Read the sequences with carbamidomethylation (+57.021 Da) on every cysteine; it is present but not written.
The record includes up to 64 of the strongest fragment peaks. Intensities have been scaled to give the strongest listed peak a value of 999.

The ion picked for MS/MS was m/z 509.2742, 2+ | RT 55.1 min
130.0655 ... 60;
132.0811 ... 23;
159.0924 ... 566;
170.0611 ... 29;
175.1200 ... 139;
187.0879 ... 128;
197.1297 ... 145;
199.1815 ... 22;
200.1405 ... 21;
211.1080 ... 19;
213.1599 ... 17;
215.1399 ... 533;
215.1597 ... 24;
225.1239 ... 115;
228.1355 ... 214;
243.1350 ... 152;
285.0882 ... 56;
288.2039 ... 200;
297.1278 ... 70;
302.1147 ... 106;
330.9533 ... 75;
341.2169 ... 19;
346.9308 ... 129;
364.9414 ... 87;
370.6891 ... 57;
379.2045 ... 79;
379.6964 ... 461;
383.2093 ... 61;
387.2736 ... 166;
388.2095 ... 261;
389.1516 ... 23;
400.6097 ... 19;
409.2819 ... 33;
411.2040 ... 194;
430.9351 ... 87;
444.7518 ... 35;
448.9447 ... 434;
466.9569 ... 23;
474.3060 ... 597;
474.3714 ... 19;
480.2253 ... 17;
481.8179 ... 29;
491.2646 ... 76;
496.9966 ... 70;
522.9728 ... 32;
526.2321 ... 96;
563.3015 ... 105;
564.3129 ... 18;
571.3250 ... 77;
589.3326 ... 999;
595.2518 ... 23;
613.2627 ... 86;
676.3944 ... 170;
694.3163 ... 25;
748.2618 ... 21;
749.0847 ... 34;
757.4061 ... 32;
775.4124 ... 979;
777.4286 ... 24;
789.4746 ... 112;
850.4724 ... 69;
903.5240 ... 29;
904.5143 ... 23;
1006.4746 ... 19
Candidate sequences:
1. ELWDSVLR - 99%
Precursor error: +4.7 ppm; Intensity explained: 68%; Cleavages seen: 7 of 7; Neutral mass: 1016.534 Da; Order not shown by the fragments: none
Marked peaks: y1+ (175.12); y2+ (288.20); y3+ (387.27); y4+ (474.31); y5+ (589.33); y6+ (775.41); y6++ (388.21); y7++ (444.75); b2+ (243.14); y5-H2O+ (571.33); y6-H2O+ (757.41); y6-H2O++ (379.20); y6-NH3++ (379.70); b2-H2O+ (225.12); b3-H2O+ (411.20); b4-H2O+ (526.23); b5-H2O+ (613.26); a2+ (215.14); int. VL (213.16); int. WD (302.11); imm W (159.09)

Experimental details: Taxon: Homo sapiens. The digestion used trypsin. Tandem mass spectra were obtained by HCD.